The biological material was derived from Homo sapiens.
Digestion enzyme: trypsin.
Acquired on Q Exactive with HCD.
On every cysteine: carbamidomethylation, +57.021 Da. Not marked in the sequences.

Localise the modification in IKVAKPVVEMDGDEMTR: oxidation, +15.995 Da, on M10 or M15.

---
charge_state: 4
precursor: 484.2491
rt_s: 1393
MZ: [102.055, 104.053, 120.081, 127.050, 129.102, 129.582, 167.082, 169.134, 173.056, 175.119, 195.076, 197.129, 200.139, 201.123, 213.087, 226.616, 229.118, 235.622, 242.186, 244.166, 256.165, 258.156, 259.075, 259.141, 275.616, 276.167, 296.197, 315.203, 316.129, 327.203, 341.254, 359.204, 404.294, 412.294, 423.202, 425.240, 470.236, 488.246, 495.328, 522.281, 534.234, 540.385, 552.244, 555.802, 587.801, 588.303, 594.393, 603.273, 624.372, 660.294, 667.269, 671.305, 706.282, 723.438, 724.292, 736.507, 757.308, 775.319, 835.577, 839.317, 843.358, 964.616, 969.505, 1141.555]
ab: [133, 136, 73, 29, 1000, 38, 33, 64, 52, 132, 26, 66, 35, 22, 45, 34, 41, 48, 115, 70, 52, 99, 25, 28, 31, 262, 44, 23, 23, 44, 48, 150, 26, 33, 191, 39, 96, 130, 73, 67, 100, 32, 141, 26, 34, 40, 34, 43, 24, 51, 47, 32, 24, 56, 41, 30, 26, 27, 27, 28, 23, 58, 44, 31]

The modification is located at M15, i.e. IKVAKPVVEMDGDEM[+15.9949]TR. The ions y3 at 423.202, y4 at 552.244 and y5 at 667.269 fit M15 and not M10.

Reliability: very high, 98%
Peak assignments:
102.055  Imm-E
104.053  Imm-M
129.582  y2-H2O 2+
175.119  y1
242.186  b2
258.156  y2-H2O
259.141  y2-NH3
276.167  y2
296.197  internal-PVV
341.254  b3
359.204  y3-CH4SO
412.294  b4
423.202  y3
425.240  internal-PVVE
488.246  y4-CH4SO
534.234  y4-H2O
540.385  b5
552.244  y4
603.273  y5-CH4SO
660.294  y6-CH4SO
667.269  y5
671.305  internal-PVVEMD
706.282  y6-H2O
724.292  y6
736.507  b7
775.319  y7-CH4SO
835.577  b8
839.317  y7
964.616  b9